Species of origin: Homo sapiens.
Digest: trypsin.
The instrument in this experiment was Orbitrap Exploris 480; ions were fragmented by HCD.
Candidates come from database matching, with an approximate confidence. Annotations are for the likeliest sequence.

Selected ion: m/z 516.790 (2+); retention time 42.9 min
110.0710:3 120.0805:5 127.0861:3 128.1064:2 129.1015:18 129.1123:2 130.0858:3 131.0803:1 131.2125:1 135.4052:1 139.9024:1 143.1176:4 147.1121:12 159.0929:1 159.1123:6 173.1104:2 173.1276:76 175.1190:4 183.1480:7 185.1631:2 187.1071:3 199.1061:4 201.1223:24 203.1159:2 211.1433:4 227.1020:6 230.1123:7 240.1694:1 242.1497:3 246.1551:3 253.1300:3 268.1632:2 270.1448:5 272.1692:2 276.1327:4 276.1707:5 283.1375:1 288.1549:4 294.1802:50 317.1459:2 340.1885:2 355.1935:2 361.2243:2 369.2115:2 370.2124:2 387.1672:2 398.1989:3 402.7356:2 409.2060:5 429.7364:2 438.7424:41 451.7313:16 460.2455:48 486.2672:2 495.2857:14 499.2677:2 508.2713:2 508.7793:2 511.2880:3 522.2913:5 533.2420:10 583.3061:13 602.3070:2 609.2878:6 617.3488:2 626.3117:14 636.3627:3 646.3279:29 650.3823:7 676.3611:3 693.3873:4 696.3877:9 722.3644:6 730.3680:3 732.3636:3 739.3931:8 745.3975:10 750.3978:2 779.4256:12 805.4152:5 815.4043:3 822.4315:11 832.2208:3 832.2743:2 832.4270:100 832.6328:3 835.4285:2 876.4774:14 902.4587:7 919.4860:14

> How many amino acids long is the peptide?
Peptide length = 8 residues.

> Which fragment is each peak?
147.1121: y1 +K | 294.1802: y2 +F | 409.2060: y3 +D | 522.2913: y4 +L | 693.3873: y5 +K(carb) | 822.4315: y6 +E | 919.4860: y7 +P | 460.2455: y7^2 | 211.1433: b2 +LP | 340.1885: b3 +E | 511.2880: b4 +K(carb) | 739.3931: b6 +LD | 129.1015: y1-18 | 130.0858: y1-17 | 276.1707: y2-18 | 676.3611: y5-17 | 902.4587: y7-17 | 451.7313: y7-17^2 | 722.3644: b6-17 | 183.1480: a2 | 508.2713: prec-17^2 | 398.1989: int PEK(carb) | 626.3117: int PEK(carb)LD | 120.0805: immonium F

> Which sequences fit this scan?
LPEK(carb)LDFK - 90%

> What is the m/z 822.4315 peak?
The signal at m/z 822.4315 corresponds to y6, namely the last 6 residues (EKLDFK), charge 1+.